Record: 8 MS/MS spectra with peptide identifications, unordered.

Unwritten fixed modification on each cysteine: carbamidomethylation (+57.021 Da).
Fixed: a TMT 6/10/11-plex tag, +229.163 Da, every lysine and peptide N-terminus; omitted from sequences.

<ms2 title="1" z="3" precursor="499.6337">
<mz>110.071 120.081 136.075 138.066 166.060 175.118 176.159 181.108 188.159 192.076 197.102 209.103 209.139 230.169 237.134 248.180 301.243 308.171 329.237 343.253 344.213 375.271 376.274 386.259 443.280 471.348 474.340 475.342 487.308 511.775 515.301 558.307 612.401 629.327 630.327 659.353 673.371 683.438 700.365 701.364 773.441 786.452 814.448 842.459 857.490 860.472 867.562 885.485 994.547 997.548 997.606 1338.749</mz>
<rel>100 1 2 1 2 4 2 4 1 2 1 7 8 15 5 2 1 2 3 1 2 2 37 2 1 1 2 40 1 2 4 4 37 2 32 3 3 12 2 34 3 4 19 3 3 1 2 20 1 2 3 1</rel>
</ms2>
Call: VGEDALAHVK - confident
Ion assignments:
- imm. H, 110.071
- internal AH-CO, 181.108
- internal AH, 209.103
- internal HV-CO, 209.139
- tag ion, 230.169
- internal HV, 237.134
- a1+, 301.243
- internal AHV, 308.171
- b1+, 329.237
- y1+, 376.274
- b2+, 386.259
- y2+, 475.342
- a3+, 487.308
- b8++, 511.775
- b3+, 515.301
- y3+, 612.401
- b4+, 630.327
- a5+, 673.371
- y4+, 683.438
- b5+, 701.364
- a6+, 786.452
- b6+, 814.448
- a7+, 857.490
- y6+, 867.562
- b7+, 885.485

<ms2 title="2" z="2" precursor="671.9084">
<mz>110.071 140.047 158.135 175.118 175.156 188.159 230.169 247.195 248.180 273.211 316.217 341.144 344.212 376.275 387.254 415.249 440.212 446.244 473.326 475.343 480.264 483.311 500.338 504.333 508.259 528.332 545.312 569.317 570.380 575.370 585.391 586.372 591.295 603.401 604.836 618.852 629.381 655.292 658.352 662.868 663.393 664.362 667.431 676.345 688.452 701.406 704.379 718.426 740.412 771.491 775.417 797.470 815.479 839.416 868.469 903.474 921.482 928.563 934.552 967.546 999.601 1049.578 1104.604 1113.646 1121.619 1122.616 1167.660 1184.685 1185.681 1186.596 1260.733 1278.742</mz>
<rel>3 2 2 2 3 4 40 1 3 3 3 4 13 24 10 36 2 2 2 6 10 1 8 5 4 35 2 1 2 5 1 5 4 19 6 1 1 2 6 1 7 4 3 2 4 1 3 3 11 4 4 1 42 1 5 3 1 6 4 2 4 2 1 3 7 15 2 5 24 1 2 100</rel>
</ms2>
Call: NALPDQVK - confident
Ion assignments:
- tag ion, 230.169
- a1+, 316.217
- internal PDQ, 341.144
- b1+, 344.212
- y1+, 376.275
- a2+, 387.254
- b2+, 415.249
- internal PDQV, 440.212
- y2+, 475.343
- a3+, 500.338
- b3+, 528.332
- y3-H2O+, 585.391
- y3-NH3+, 586.372
- y3+, 603.401
- p-NH3++, 663.393
- y4-NH3+, 701.406
- y4+, 718.426
- b5+, 740.412
- y5-H2O+, 797.470
- y5+, 815.479
- b6+, 868.469
- y6+, 928.563
- b7+, 967.546
- y7+, 999.601

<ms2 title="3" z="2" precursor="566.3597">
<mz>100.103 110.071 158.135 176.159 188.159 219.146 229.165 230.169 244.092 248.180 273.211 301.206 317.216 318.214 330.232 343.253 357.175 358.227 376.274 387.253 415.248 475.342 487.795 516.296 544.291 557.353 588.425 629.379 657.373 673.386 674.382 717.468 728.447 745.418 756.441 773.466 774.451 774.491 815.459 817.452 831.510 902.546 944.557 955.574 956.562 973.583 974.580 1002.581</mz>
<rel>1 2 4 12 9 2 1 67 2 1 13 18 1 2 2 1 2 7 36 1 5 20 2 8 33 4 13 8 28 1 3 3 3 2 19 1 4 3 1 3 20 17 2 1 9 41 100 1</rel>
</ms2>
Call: AGGEIVK - confident
Ion assignments:
- tag ion, 230.169
- internal GGE, 244.092
- a1+, 273.211
- b1+, 301.206
- a2+, 330.232
- internal GGEI, 357.175
- b2+, 358.227
- y1+, 376.274
- a3+, 387.253
- b3+, 415.248
- y2+, 475.342
- a4+, 516.296
- b4+, 544.291
- p-H2O++, 557.353
- y3+, 588.425
- a5+, 629.379
- b5+, 657.373
- y4+, 717.468
- a6+, 728.447
- b6+, 756.441
- y5+, 774.491
- y6+, 831.510

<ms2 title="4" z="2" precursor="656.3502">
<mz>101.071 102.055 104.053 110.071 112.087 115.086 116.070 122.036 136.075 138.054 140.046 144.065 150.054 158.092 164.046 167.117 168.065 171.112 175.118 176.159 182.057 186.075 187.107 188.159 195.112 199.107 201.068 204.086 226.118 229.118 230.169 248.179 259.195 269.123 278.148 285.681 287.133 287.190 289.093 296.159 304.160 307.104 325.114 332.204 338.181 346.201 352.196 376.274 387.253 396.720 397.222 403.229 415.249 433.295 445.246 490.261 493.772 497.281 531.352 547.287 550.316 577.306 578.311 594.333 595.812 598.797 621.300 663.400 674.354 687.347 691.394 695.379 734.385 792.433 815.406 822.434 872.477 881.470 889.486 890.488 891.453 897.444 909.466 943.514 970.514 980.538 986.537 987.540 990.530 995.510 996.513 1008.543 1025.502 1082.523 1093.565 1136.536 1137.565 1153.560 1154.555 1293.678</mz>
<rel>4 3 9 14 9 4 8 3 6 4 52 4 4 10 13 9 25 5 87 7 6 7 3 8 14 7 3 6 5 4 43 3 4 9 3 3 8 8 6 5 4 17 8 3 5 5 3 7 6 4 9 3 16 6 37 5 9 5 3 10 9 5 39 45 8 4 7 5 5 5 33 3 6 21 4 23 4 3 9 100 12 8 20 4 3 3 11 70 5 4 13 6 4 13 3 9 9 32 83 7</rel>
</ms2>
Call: GQYIMSVER - confident
Ion assignments:
- imm. Q, 101.071
- imm. E, 102.055
- imm. M, 104.053
- imm. R-NH3, 112.087
- imm. Y, 136.075
- y1-NH3+, 158.092
- y1+, 175.118
- tag ion, 230.169
- a1+, 259.195
- y2-NH3+, 287.133
- b1+, 287.190
- y2+, 304.160
- a2+, 387.253
- y3+, 403.229
- b2+, 415.249
- y4+, 490.261
- a3+, 550.316
- b3+, 578.311
- y5+, 621.300
- a4+, 663.400
- b4+, 691.394
- y6+, 734.385
- b5+, 822.434
- a6+, 881.470
- b6-H2O+, 891.453
- y7+, 897.444
- b6+, 909.466
- b7-H2O+, 990.530
- y8+, 1025.502
- b8+, 1137.565

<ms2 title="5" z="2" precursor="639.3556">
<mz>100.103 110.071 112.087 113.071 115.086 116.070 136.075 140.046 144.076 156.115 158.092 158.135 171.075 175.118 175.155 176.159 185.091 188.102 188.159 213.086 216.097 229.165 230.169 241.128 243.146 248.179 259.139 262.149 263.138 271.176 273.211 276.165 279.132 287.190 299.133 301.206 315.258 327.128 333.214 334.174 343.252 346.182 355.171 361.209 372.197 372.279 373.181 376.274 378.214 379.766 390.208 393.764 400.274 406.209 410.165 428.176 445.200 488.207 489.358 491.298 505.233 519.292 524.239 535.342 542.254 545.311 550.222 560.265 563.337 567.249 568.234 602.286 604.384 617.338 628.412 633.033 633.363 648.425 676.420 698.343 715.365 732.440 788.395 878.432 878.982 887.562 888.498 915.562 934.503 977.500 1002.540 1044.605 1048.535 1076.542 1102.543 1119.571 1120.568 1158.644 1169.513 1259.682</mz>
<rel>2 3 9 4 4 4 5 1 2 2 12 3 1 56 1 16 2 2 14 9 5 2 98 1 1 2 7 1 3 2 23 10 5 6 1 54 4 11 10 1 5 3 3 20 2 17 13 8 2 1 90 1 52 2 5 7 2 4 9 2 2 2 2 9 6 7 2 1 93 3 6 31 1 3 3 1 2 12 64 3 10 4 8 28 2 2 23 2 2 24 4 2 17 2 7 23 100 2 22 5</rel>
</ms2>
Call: AVYIPDNTR - confident
Ion assignments:
- imm. R-NH3, 112.087
- imm. Y, 136.075
- y1-NH3+, 158.092
- y1+, 175.118
- internal PD-CO, 185.091
- internal NT-CO, 188.102
- internal PD, 213.086
- internal NT, 216.097
- tag ion, 230.169
- y2-NH3+, 259.139
- internal VY, 263.138
- a1+, 273.211
- y2+, 276.165
- b1+, 301.206
- internal PDN, 327.128
- y3-H2O+, 372.197
- a2+, 372.279
- y3-NH3+, 373.181
- y3+, 390.208
- b2+, 400.274
- internal PDNT, 428.176
- y4-NH3+, 488.207
- y4+, 505.233
- a3+, 535.342
- b3+, 563.337
- y5+, 602.286
- a4+, 648.425
- b4+, 676.420
- y6-NH3+, 698.343
- y6+, 715.365
- y7+, 878.432
- b6+, 888.498
- y8+, 977.500
- b7+, 1002.540

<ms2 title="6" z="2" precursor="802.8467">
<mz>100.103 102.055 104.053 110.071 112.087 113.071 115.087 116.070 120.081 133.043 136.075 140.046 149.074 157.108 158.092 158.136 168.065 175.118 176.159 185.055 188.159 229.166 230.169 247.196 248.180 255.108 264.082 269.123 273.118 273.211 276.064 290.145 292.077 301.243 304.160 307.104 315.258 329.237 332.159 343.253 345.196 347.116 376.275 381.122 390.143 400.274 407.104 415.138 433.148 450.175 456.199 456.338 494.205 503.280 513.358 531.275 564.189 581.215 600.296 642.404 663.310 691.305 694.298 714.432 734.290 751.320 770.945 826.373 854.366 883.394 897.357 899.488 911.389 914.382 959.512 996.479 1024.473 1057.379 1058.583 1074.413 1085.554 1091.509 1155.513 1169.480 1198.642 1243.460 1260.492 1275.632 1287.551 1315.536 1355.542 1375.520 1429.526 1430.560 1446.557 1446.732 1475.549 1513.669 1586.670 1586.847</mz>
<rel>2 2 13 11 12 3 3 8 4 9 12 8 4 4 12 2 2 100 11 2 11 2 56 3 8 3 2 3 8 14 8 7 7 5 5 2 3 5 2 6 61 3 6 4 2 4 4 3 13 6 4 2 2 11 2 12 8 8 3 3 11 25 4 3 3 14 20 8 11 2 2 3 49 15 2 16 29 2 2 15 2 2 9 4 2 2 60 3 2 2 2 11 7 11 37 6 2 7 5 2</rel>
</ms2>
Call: DWCYGIMCDR - confident
Ion assignments:
- imm. M, 104.053
- imm. R-NH3, 112.087
- imm. C(cam), 133.043
- imm. Y, 136.075
- y1-H2O+, 157.108
- y1-NH3+, 158.092
- y1+, 175.118
- tag ion, 230.169
- internal MC-CO, 264.082
- y2-NH3+, 273.118
- internal CD, 276.064
- y2+, 290.145
- internal MC, 292.077
- b1+, 345.196
- internal WC, 347.116
- internal CYG, 381.122
- internal MCD, 407.104
- y3-NH3+, 433.148
- y3+, 450.175
- internal CYGI, 494.205
- a2+, 503.280
- b2+, 531.275
- y4-NH3+, 564.189
- y4+, 581.215
- a3+, 663.310
- b3+, 691.305
- y5+, 694.298
- y6-NH3+, 734.290
- y6+, 751.320
- a4+, 826.373
- b4+, 854.366
- a5+, 883.394
- y7-NH3+, 897.357
- b5+, 911.389
- y7+, 914.382
- a6+, 996.479
- b6+, 1024.473
- y8-NH3+, 1057.379
- y8+, 1074.413
- b7+, 1155.513
- y9-NH3+, 1243.460
- y9+, 1260.492
- a8+, 1287.551
- b8+, 1315.536
- b9+, 1430.560

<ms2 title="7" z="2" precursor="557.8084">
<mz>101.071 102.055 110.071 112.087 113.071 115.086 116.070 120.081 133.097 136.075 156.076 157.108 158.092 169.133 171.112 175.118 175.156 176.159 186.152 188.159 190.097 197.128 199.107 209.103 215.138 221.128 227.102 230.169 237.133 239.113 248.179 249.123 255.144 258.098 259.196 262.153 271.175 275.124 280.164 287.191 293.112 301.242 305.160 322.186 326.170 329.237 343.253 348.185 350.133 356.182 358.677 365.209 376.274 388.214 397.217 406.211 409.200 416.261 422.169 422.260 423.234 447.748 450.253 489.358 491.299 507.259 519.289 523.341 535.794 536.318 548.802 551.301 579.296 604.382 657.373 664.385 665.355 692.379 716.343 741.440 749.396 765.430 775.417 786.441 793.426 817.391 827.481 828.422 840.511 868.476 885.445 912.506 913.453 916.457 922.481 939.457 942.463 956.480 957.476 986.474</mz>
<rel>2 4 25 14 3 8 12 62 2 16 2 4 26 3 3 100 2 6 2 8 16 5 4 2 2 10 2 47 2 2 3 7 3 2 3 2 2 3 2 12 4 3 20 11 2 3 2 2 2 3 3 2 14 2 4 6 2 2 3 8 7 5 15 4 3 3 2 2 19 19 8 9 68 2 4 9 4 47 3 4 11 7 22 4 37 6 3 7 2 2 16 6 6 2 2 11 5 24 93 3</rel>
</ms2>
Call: GYELTFR - confident
Ion assignments:
- imm. E, 102.055
- imm. R-NH3, 112.087
- imm. F, 120.081
- imm. Y, 136.075
- y1-H2O+, 157.108
- y1-NH3+, 158.092
- y1+, 175.118
- internal LT-H2O, 197.128
- internal LT, 215.138
- internal TF-CO, 221.128
- tag ion, 230.169
- internal TF, 249.123
- a1+, 259.196
- b1+, 287.191
- internal YE, 293.112
- y2-NH3+, 305.160
- y2+, 322.186
- y3-NH3+, 406.211
- a2+, 422.260
- y3+, 423.234
- b2+, 450.253
- y4-NH3+, 519.289
- y4+, 536.318
- p-H2O++, 548.802
- a3+, 551.301
- b3+, 579.296
- a4+, 664.385
- y5+, 665.355
- b4+, 692.379
- a5+, 765.430
- b5-H2O+, 775.417
- b5+, 793.426
- y6+, 828.422
- b6-H2O+, 922.481

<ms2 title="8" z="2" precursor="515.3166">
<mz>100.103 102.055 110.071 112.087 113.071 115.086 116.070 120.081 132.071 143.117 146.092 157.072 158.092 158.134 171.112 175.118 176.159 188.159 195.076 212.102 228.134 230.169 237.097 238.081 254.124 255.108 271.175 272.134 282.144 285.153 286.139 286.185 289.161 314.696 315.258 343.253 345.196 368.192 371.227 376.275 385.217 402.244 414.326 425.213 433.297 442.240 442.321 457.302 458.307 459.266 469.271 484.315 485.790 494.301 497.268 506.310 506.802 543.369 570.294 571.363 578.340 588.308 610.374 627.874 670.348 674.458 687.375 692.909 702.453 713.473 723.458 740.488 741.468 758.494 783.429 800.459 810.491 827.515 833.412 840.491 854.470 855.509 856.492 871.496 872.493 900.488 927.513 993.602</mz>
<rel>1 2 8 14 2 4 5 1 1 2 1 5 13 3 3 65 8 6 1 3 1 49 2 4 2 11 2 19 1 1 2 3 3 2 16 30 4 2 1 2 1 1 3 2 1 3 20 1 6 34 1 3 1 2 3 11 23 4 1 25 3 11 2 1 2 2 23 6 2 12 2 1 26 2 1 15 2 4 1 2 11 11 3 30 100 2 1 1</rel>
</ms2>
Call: LVEGLNR - confident
Ion assignments:
- imm. E, 102.055
- imm. R-NH3, 112.087
- internal GL-CO, 143.117
- y1-NH3+, 158.092
- internal GL, 171.112
- y1+, 175.118
- internal LN, 228.134
- tag ion, 230.169
- y2-NH3+, 272.134
- internal GLN, 285.153
- internal VEG, 286.139
- y2+, 289.161
- a1+, 315.258
- b1+, 343.253
- y3-NH3+, 385.217
- y3+, 402.244
- a2+, 414.326
- y4-NH3+, 442.240
- b2+, 442.321
- y4+, 459.266
- p-H2O++, 506.310
- p-NH3++, 506.802
- a3+, 543.369
- y5-H2O+, 570.294
- b3+, 571.363
- y5+, 588.308
- b4-H2O+, 610.374
- y6-NH3+, 670.348
- y6+, 687.375
- a5+, 713.473
- b5-H2O+, 723.458
- b5+, 741.468
- a6+, 827.515
- b6+, 855.509

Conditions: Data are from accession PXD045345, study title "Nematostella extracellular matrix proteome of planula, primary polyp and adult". Organism of origin: Nematostella vectensis. Digestion enzyme: trypsin. The measurements were made on Q Exactive.